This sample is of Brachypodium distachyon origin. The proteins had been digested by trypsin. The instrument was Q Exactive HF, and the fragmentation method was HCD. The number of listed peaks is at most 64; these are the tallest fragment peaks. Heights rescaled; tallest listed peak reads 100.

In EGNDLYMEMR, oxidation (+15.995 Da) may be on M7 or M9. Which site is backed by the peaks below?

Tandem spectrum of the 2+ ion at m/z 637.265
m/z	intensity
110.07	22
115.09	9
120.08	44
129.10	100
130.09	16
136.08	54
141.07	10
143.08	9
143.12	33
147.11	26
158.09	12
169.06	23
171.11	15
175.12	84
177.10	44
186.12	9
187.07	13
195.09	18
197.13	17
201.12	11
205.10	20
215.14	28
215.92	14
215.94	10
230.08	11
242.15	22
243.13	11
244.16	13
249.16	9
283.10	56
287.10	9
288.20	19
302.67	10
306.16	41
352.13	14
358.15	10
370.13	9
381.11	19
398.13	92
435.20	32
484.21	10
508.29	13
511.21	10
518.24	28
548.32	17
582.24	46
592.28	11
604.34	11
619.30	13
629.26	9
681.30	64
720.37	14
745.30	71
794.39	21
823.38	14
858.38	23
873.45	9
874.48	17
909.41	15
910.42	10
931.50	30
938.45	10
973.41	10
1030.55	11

The ions y2 at 306.16 and y3 at 435.20 fit M7 and not M9. The modification resides on M7; written in full, EGNDLYM(+15.99)EMR.

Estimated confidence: 99%
Fragment ions: 175.12 (y1) | 306.16 (y2) | 435.20 (y3) | 582.24 (y4) | 745.30 (y5) | 858.38 (y6) | 973.41 (y7) | 187.07 (b2) | 158.09 (y1-NH3) | 518.24 (y4-CH4SO) | 681.30 (y5-CH4SO) | 909.41 (y7-CH4SO) | 169.06 (b2-H2O) | 283.10 (b3-H2O) | 398.13 (b4-H2O) | 511.21 (b5-H2O) | 287.10 (int(GND)) | 136.08 (imm. Y)